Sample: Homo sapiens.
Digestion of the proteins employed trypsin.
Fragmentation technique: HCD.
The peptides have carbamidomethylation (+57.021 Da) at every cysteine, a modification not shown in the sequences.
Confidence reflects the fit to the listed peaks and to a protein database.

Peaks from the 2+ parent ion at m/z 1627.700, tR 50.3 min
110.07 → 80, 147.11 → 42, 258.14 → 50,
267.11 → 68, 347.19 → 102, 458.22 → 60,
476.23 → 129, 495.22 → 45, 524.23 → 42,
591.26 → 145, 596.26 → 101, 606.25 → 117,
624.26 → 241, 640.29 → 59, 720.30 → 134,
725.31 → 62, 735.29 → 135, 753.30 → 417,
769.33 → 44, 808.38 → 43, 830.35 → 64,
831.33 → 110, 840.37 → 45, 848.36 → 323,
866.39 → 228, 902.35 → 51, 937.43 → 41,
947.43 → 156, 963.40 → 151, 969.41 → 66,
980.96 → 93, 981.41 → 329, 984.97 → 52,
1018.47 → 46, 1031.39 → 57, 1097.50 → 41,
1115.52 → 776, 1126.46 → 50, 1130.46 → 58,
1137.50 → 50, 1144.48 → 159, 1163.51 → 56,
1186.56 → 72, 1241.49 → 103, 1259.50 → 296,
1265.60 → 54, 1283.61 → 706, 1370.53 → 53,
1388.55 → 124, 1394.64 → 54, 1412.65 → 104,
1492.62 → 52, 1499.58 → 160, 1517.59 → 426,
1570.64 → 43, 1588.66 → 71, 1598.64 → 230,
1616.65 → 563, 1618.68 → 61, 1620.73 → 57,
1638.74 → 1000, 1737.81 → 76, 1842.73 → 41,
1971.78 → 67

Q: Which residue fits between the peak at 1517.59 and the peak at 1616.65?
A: A residue mass of 99.07, that of valine (V), matches the observed gap of 99.06.

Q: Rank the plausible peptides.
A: ELDEHELDYDEEVPEEPAPAVQEDEAEK
Probability correct: 0.99

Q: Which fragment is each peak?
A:
147.11,y1
347.19,y3
476.23,y4
591.26,y5
720.30,y6
848.36,y7
947.43,y8
1018.47,y9
1115.52,y10
1186.56,y11
1283.61,y12
1412.65,y13
1638.74,y15
1737.81,y16
1137.50,y20(2+)
624.26,b5
753.30,b6
866.39,b7
981.41,b8
1144.48,b9
1259.50,b10
1388.55,b11
1517.59,b12
1616.65,b13
1842.73,b15
1971.78,b16
258.14,y2-H2O
458.22,y4-H2O
830.35,y7-H2O
831.33,y7-NH3
1097.50,y10-H2O
1265.60,y12-H2O
1394.64,y13-H2O
1620.73,y15-H2O
606.25,b5-H2O
735.29,b6-H2O
963.40,b8-H2O
1126.46,b9-H2O
1241.49,b10-H2O
1370.53,b11-H2O
1499.58,b12-H2O
1598.64,b13-H2O
596.26,a5
725.31,a6
1588.66,a13
1618.68,precursor-H2O(2+)
267.11,int. EH
495.22,int. LDEH
524.23,int. PEEPA
640.29,int. PAVQED
110.07,immonium H